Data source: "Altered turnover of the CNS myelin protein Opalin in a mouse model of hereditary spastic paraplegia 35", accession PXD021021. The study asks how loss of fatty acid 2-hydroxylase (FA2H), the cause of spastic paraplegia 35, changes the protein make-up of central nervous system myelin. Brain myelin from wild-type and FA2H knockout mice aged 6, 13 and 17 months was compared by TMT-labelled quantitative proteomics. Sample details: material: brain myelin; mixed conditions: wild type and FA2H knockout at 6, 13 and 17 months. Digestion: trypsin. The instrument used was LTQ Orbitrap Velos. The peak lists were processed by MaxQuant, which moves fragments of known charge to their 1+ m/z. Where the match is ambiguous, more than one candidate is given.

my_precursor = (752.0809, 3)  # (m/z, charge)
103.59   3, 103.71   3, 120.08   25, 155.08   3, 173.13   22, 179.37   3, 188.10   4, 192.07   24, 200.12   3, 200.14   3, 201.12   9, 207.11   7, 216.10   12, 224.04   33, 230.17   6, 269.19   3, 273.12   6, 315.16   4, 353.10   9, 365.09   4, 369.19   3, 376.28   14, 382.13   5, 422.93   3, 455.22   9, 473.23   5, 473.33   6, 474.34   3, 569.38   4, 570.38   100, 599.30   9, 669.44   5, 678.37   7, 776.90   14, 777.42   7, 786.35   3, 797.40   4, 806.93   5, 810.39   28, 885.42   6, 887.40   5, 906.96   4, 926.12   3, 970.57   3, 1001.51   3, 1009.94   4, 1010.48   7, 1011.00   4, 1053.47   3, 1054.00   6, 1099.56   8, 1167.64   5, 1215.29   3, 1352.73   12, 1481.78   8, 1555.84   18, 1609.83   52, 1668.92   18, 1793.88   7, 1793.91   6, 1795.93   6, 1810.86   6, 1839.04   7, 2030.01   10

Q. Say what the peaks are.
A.
- 376.28: y1
- 473.33: y2
- 570.38: y3
- 669.44: y4
- 678.37: y10^2
- 1555.84: y12
- 1668.92: y13
- 1839.04: y15
- 201.12: b2
- 315.16: b3
- 473.23: b5
- 455.22: b5-H2O
- 173.13: a2
- 273.12: NTG internal
- 230.17: tag ion

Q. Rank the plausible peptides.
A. SLNTGIITVQNYGSHVPPK[+229.1629]
Assignment confidence: highly likely
Lower-ranked matches: none

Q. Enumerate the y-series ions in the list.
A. y1, y2, y3, y4, y10, y12, y13 and y15.